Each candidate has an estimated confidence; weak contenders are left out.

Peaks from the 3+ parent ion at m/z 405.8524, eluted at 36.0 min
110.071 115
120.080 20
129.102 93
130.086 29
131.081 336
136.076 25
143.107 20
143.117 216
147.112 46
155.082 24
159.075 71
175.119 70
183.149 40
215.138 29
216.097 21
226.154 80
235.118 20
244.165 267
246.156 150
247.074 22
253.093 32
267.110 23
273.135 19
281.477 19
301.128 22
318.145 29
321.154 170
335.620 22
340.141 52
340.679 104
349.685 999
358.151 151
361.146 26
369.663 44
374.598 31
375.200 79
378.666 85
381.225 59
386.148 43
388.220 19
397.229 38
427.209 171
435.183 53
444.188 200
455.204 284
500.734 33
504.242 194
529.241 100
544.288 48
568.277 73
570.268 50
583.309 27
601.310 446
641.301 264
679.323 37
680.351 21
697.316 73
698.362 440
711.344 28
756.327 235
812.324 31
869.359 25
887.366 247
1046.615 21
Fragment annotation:
110.07	immonium H
131.08	a2
159.08	b2
175.12	y1
216.10	b3
246.16	y2
321.15	y5^2
369.66	y6-H2O^2
375.20	y3
378.67	y6^2
435.18	y7-H2O^2
444.19	y7^2
500.73	y8^2
504.24	y4
529.24	y9^2
641.30	y5
756.33	y6
869.36	y7-H2O
887.37	y7
Possible identities:
1) SAGIMDHEEAR (prob. 0.99)
Monoisotopic mass: 1214.5350 Da
Mass error: +0.3 ppm
Bond coverage: 9 of 10
Termini: one end was not made by the enzyme
Stretches of unproven order: S1-A2

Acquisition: In terms of species, the sample is from Arabidopsis thaliana. Recorded for this sample: material: leaf; extract: anti-GFP immunoprecipitate, on-bead tryptic digest. Cleaved with trypsin. Mass spectrometer used: LTQ Orbitrap.